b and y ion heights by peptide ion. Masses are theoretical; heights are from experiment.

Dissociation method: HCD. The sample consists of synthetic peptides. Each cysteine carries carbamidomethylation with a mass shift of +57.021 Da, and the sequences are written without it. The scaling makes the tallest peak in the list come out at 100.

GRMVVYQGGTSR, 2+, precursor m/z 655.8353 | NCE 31
175.12 96 y1
214.13 59 b2
477.24 17 y5
543.31 44 b5
605.30 24 y6
706.37 20 b6
768.36 96 y7
867.43 95 y8
948.47 19 b9
966.50 66 y9
1049.52 18 b10
1097.54 100 y10
1136.55 24 b11

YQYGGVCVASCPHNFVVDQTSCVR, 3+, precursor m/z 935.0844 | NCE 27
175.12 2 y1
292.13 53 b2
455.19 7 b3
512.21 2 b4
521.25 2 y4
668.30 5 b6
731.35 2 y12 2+
750.36 10 y6
779.88 9 y13 2+
859.89 6 y14 2+
865.38 9 y7
903.41 19 y15 2+
927.40 2 b8
938.93 30 y16 2+
964.45 9 y8
988.46 14 y17 2+
1063.52 7 y9
1068.47 50 y18 2+
1118.01 10 y19 2+
1146.52 22 y20 2+
1175.03 57 y21 2+
1210.59 4 y10
1256.56 100 y22 2+
1324.63 4 y11
1558.74 7 y13

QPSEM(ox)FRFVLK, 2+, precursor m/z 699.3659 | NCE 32
147.11 100 y1
260.20 86 y2
478.77 7 y7 2+
506.33 11 y4
586.81 13 y9 2+
626.31 59 b10 2+
635.34 25 y10 2+
662.43 12 y5
809.50 12 y6
956.54 11 y7
1138.54 7 b9
1172.61 30 y9
1251.62 10 b10

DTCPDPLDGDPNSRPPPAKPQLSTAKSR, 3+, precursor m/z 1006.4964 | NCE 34
175.12 4 y1
217.08 3 b2
262.15 2 y2
377.11 7 b3
494.28 8 y9 2+
558.33 2 y10 2+
649.36 5 y6
690.90 3 y13 2+
739.43 6 y14 2+
762.45 4 y7
799.33 2 b7
860.99 3 y16 2+
966.54 100 y18 2+
987.56 17 y9
1052.57 23 y20 2+
1110.08 12 y21 2+
1166.62 5 y22 2+
1215.15 41 y23 2+
1272.66 3 y24 2+
1283.74 3 y12
1321.19 14 y25 2+
1477.85 10 y14
1540.63 2 b14

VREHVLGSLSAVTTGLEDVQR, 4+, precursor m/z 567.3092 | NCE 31
175.12 22 y1
256.18 1 b2
261.64 8 b4 2+
303.18 18 y2
311.18 19 b5 2+
323.66 2 y5 2+
367.72 14 b6 2+
380.20 7 y6 2+
385.22 2 b3
396.23 11 b7 2+
402.25 33 y3
408.71 2 y7 2+
416.91 2 b12 3+
439.75 26 b8 2+
450.59 13 b13 3+
459.24 9 y8 2+
496.29 20 b9 2+
509.76 3 y9 2+
517.27 59 y4
522.28 37 b4
539.80 54 b10 2+
559.30 4 y10 2+
575.32 83 b11 2+
621.35 24 b5
624.86 41 b12 2+
638.33 1 y12 2+
646.32 100 y5
655.35 3 b19 3+
675.38 13 b13 2+
694.87 3 y13 2+
725.90 1 b14 2+
734.43 14 b6
754.41 12 b15 2+
759.40 38 y6
791.45 4 b7
816.42 84 y7
875.48 2 b17 2+
878.48 5 b8
917.47 37 y8
991.57 4 b9
1018.52 21 y9
1078.60 1 b10
1149.64 11 b11
1248.71 4 b12

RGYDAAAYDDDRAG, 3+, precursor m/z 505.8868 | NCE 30
147.08 1 y2
246.61 1 b4 2+
282.13 3 b5 2+
303.18 14 y3
317.65 5 b6 2+
324.63 1 y6 2+
353.17 2 b7 2+
377.19 2 b3
406.16 12 y7 2+
418.20 40 y4
441.68 1 y8 2+
492.21 34 b9 2+
492.22 34 b4
533.23 46 y5
563.26 58 b5
634.29 89 b6
648.26 100 y6
685.29 1 b12 2+
705.33 77 b7
811.32 46 y7
868.39 2 b8
882.36 17 y8
953.40 1 y9
983.42 1 b9

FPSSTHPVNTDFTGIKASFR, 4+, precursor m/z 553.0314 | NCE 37
175.12 44 y1
245.13 21 b2
304.68 13 y5 2+
322.19 10 y2
409.22 33 y3
440.26 12 y8 2+
480.26 100 y4
513.79 30 y9 2+
518.28 13 y14 3+
563.96 11 y15 3+
571.30 24 y10 2+
592.27 9 b11 2+
608.35 97 y5
621.83 16 y11 2+
626.65 9 y17 3+
655.67 24 y18 3+
678.85 53 y12 2+
721.44 18 y6
728.38 19 y13 2+
776.91 64 y14 2+
778.46 66 y7
845.44 9 y15 2+
879.50 51 y8
1026.57 29 y9
1141.60 21 y10
1242.65 15 y11
1356.69 13 y12

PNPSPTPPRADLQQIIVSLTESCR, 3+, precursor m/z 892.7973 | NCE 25
175.12 3 y1
212.10 90 b2
309.16 3 b3
335.15 2 y2
396.19 31 b4
422.18 4 y3
476.23 3 y8 2+
551.22 10 y4
565.78 3 b11 2+
594.29 3 b6
652.27 24 y5
686.35 4 b13 2+
750.38 24 b14 2+
765.36 12 y6
806.93 44 b15 2+
852.39 43 y7
863.47 42 b16 2+
913.00 26 b17 2+
951.46 44 y8
956.52 8 b18 2+
1013.06 4 b19 2+
1042.05 12 y18 2+
1063.58 12 b20 2+
1064.54 40 y9
1092.58 6 y19 2+
1141.10 77 y20 2+
1177.62 11 y10
1184.62 10 y21 2+
1233.14 100 y22 2+
1305.68 4 y11
1371.70 3 b13
1546.83 3 y13

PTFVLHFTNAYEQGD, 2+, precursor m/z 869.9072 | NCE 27
134.04 26 y1
191.07 36 y2
319.12 63 y3
346.18 16 b3
529.28 20 b9 2+
564.80 62 b10 2+
646.33 21 b11 2+
695.39 46 b6
710.85 61 b12 2+
774.88 43 b13 2+
803.39 35 b14 2+
1057.55 23 b9
1128.58 100 b10
1291.65 90 b11
1420.69 66 b12

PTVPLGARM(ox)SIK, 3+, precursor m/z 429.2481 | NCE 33
147.11 19 y1
199.11 28 b2
260.20 3 y2
298.18 5 b3
347.23 1 y3
361.20 1 y6 2+
389.72 3 y7 2+
395.23 4 b4
396.74 1 b8 2+
446.26 7 y8 2+
470.26 1 b9 2+
494.26 1 y4
494.78 100 y9 2+
508.31 1 b5
513.77 1 b10 2+
544.32 13 y10 2+
565.33 1 b6
594.84 6 y11 2+
636.37 1 b7
721.40 1 y6
778.42 15 y7
891.51 6 y8
988.56 11 y9
1026.54 1 b10

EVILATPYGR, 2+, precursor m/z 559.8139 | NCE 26
175.12 1 y1
229.12 45 b2
232.14 1 y2
297.16 1 y5 2+
342.20 33 b3
389.22 1 y7 2+
395.20 1 y3
445.76 9 y8 2+
455.29 10 b4
492.26 46 y4
495.29 1 y9 2+
526.32 6 b5
593.30 62 y5
627.37 3 b6
664.34 100 y6
777.43 76 y7
890.51 41 y8